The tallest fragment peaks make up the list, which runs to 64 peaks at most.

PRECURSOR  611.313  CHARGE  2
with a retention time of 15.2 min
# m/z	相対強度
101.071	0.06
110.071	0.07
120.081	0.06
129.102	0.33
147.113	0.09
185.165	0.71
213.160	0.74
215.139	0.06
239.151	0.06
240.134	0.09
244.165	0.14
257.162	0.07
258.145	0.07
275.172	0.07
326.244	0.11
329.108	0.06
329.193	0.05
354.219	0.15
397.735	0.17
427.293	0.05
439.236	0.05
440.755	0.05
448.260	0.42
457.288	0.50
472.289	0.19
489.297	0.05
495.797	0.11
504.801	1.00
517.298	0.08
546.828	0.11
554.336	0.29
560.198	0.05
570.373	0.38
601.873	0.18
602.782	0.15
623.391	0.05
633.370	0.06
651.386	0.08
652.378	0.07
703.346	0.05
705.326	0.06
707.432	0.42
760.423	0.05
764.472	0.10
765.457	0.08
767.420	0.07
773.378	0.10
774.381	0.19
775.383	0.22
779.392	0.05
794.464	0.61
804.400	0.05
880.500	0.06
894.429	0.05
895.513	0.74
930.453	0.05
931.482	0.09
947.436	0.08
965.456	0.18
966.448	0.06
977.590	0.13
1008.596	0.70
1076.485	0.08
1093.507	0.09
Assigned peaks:
| m/z | ion |
|---|---|
| 101.071 | immonium Q |
| 120.081 | immonium F |
| 129.102 | y1-18 |
| 147.113 | y1 |
| 239.151 | b2-18 |
| 240.134 | b2-17 |
| 257.162 | b2 |
| 258.145 | y2-17 |
| 275.172 | y2 |
| 517.298 | y4 |
| 705.326 | b6 |
| 779.392 | y6 |
| 894.429 | y7 |
| 947.436 | b8 |
| 965.456 | y8 |
| 1076.485 | y9-17 |
| 1093.507 | y9 |
Peptide: KQADFDLEQK (good)
Modifications: none; Calculated monoisotopic mass: 1220.6037 Da; Source protein: HlyD family efflux transporter periplasmic adaptor subunit (Amuc_0694, B2UPZ6); Residues: 232-241; Neutral mass: 1220.611 Da
Probably mixed in: LVLTSHLGRPK (2+, m/z 610.88): b2 213.160, y2 244.165, b3 326.244, b4 427.293, y4 457.288, y5 570.373, b6 651.386, y6 707.432, y7 794.464, y8 895.513, b9 977.590, y9 1008.596

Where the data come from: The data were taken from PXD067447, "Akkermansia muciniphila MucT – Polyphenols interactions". Species: Akkermansia muciniphila ATCC BAA-835. Recorded for this sample: strain: MucT (ATCC BAA-835); material: cells; medium: basal medium; treatment: vehicle control; time: 12 h. Digestion protease: trypsin. Acquired on Orbitrap Exploris 480 with HCD.